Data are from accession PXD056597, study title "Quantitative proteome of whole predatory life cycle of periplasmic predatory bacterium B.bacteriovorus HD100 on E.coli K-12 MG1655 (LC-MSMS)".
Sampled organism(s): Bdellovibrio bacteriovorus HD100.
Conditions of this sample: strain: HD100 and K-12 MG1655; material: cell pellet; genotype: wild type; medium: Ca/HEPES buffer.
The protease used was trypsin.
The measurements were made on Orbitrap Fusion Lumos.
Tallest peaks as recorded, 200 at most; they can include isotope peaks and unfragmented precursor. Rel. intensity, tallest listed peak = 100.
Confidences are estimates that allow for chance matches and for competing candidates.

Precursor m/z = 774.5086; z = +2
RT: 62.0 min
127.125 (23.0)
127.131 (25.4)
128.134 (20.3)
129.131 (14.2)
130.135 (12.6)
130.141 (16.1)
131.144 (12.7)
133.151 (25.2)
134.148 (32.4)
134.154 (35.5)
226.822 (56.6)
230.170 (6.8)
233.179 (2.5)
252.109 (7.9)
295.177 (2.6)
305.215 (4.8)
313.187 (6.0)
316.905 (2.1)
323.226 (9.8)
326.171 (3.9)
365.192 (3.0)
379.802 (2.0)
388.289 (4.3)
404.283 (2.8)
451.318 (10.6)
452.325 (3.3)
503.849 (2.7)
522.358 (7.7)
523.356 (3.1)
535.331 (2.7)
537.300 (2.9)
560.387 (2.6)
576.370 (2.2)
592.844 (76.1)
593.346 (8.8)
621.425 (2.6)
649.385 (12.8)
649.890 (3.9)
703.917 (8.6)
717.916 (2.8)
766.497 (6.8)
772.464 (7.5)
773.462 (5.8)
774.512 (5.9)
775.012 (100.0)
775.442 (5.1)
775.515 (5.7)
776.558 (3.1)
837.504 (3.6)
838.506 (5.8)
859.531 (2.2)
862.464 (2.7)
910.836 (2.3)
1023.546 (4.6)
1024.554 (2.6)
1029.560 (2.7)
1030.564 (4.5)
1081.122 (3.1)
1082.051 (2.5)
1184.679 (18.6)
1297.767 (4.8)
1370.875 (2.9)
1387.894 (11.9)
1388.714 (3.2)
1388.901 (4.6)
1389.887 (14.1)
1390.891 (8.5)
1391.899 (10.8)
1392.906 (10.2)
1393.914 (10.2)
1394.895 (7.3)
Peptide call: (tmtpro)-VRPDILVK(tmtpro)
Probability: 90%
PTMs: a TMTpro tag on the N-terminus and a TMTpro tag on K8 | Calculated mass: 1547.0056 Da | Precursor error: -1.9 ppm | Intensity explained: 34% | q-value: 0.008 | Measured neutral mass: 1547.003 Da | Order not fixed by the main ion series: P3-D4, I5-V7
Ions assigned: reporter (127.125), reporter (127.131), reporter (128.134), reporter (129.131), reporter (130.135), reporter (130.141), reporter (131.144), reporter (133.151), reporter (134.148), reporter (134.154), intact tag (305.215), b(1) (404.283), y(1) (451.318), y(1) isotope (452.325), b(2) (560.387), b(4) (772.464), b(4) isotope (773.462), p^2 (774.512), y(4) (776.558)